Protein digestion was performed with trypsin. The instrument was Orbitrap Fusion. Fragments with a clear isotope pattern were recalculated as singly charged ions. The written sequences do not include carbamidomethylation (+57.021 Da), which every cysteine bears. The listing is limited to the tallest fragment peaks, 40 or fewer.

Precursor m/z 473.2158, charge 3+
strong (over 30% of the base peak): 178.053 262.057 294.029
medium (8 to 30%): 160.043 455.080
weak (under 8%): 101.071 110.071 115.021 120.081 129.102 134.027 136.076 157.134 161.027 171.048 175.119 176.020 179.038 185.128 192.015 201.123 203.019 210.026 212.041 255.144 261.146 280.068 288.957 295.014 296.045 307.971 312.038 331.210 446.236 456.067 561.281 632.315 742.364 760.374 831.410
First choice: GHEDYQEIDGVR
Posterior probability: 90%
Modifications: none
Chemical formula: C59H88N18O23
Theoretical neutral mass: 1416.6270 Da
Precursor error: -1.0 ppm
Matched intensity: 4%
Bonds covered: 3 of 11
Observed mass: 1416.626 Da
Ions assigned: 136.076 [imm(Y)], 175.119 [y1], 101.071 [imm(Q)], 446.236 [y4], 331.210 [y3], 110.071 [imm(H)]